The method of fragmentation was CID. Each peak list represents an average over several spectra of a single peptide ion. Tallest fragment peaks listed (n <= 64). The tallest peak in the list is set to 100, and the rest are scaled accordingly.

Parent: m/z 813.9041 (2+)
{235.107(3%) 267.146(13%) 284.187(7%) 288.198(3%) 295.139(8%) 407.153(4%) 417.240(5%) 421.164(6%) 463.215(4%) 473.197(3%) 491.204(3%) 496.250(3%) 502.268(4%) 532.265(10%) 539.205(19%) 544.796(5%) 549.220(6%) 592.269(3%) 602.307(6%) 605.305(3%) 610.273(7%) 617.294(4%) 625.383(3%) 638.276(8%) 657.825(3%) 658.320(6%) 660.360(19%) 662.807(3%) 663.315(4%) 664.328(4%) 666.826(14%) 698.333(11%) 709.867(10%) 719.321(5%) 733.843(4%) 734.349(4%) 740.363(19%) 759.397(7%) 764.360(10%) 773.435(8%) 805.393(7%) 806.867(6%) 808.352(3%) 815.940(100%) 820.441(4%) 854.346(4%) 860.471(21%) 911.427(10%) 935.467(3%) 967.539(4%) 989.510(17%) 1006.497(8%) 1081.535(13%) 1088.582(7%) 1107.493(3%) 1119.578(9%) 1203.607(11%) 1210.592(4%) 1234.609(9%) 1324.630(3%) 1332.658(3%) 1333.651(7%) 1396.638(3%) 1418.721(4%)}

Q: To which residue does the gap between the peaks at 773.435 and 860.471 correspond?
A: The gap is 87.036, which matches serine (S), residue mass 87.032.

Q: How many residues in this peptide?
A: 13 amino acid residues.

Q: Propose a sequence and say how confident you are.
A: FFEDVESIKDELR - 99%

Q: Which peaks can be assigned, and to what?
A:
mz,ion
288.198,y_2+ +LR
417.240,y_3+ +E
532.265,y_4+ +D
660.360,y_5+ +K
773.435,y_6+ +I
860.471,y_7+ +S
989.510,y_8+ +E
1088.582,y_9+ +V
544.796,y_9++
1203.607,y_10+ +D
602.307,y_10++
1332.658,y_11+ +E
666.826,y_11++
740.363,y_12++ +F
295.139,b_2+ +FF
539.205,b_4+ +ED
638.276,b_5+ +V
854.346,b_7+ +ES
657.825,y_11-H2O++
658.320,y_11-NH3++
267.146,a_2+
610.273,a_5+
805.393,p-NH3++
491.204,int(FEDV)

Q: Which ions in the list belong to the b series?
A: b2, b4, b5 and b7.

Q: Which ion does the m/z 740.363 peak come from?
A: It is y_12++ at m/z 740.363: the last 12 residues (FEDVESIKDELR), charge 2+.

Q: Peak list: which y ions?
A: y2, y3, y4, y5, y6, y7, y8, y9, y10, y11 and y12.